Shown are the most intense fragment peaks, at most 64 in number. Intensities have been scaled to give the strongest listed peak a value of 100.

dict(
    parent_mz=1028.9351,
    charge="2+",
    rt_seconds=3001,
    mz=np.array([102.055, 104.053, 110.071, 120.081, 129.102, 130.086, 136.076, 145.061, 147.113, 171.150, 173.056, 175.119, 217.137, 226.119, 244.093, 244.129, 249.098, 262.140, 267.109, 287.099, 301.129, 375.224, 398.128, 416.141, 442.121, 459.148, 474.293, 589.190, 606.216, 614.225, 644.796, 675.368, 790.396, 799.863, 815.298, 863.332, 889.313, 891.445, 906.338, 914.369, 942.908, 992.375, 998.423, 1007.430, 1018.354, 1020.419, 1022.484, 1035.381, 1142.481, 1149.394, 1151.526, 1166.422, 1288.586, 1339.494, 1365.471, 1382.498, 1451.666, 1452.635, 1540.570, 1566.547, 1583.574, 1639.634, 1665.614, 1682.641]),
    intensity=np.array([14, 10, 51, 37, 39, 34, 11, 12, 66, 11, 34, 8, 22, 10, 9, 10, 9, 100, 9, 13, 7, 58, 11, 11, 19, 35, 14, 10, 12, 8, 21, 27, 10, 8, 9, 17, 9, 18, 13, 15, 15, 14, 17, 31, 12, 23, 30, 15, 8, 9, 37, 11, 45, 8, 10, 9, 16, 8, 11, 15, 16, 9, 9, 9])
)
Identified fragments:
102.06 Imm-E
104.05 Imm-M
110.07 Imm-H
120.08 Imm-F
129.10 y1-H2O
130.09 y1-NH3
136.08 Imm-Y
145.06 a1
147.11 y1
173.06 b1
244.13 y2-H2O
249.10 internal HE-H2O
262.14 y2
267.11 internal HE
287.10 internal GND
301.13 internal YH
375.22 y3
442.12 b4-NH3
459.15 b4
474.29 y4
589.19 b5-NH3
606.22 b5
644.80 y11^2
675.37 y6
790.40 y7
799.86 y13^2
889.31 b7-NH3
891.45 y8
906.34 b7
942.91 y16^2
1018.35 b8-NH3
1020.42 parent-NH3^2
1022.48 y9
1035.38 b8
1149.39 b9-NH3
1151.53 y10
1166.42 b9
1288.59 y11
1365.47 b11-NH3
1382.50 b11
1566.55 b13-NH3
1583.57 b13
1665.61 b14-NH3
1682.64 b14
Suggested sequence: [+43.0058]-EGNDFYHEMTDSNVIDK (prob. 45%) / [+43.0058]-EGNDFYHEMTDSNVLDK (prob. 45%)
The I/L forms fit the peaks equally well.

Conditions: The peptides result from digestion with trypsin. How were the ions fragmented? By HCD.